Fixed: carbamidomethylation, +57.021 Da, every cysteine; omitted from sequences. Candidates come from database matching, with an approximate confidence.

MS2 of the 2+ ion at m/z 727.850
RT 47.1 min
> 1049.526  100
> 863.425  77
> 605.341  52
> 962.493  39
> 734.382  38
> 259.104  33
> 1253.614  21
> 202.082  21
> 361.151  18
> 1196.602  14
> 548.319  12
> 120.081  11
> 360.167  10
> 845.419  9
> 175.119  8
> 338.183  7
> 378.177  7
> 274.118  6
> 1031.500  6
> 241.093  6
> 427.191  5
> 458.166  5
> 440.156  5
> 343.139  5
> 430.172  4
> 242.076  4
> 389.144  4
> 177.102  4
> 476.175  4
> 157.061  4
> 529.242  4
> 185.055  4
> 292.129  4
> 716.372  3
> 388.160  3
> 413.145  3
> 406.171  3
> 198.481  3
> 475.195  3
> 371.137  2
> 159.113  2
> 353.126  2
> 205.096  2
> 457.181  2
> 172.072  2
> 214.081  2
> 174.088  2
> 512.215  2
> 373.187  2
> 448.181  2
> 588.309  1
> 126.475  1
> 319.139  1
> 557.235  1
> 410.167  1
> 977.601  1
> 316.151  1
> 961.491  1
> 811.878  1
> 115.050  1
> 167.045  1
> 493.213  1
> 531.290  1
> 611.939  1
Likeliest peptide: SNGFSVEEGPLYR
Confidence in the match: 99%
Also possible: none found
Modifications: none | Calculated mass: 1453.6838 Da | Intensity explained: 84% | Backbone bonds with an ion: 10 of 12 | Protein match: UBX domain-containing protein 1 (SMACR_03176, A0A8S8ZYP6) | Residues: 236-248 | Residues whose order the peaks leave open: S1-N2, P10-L11
Peak assignments: y1+ +R at 175.119; y2+ +Y at 338.183; y4+ +PL at 548.319; y5+ +G at 605.341; y6+ +E at 734.382; y7+ +E at 863.425; y8+ +V at 962.493; y9+ +S at 1049.526; y10+ +F at 1196.602; y11+ +G at 1253.614; b2+ +SN at 202.082; b3+ +G at 259.104; b4+ +F at 406.171; y4-NH3+ at 531.290; y5-NH3+ at 588.309; y6-H2O+ at 716.372; y7-H2O+ at 845.419; b2-NH3+ at 185.055; b3-H2O+ at 241.093; b3-NH3+ at 242.076; b4-H2O+ at 388.160; b4-NH3+ at 389.144; b5-H2O+ at 475.195; b5-NH3+ at 476.175; a2+ at 174.088; a4+ at 378.177; internal-NG at 172.072; internal-GF-CO at 177.102; internal-GF at 205.096; internal-GFS-H2O at 274.118; internal-GFS at 292.129; internal-SVE at 316.151; internal-NGF at 319.139; imm. F at 120.081

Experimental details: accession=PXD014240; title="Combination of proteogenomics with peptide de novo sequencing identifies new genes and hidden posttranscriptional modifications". The sample derives from Sordaria macrospora. Sample details: strain: R19027 (wild type); genotype: wild type; genome: PRJNA391581; material: mycelium; time: 7 days; medium: BMM liquid medium; method: trypsin digestion, pH 8. Peptides were produced with trypsin as the protease.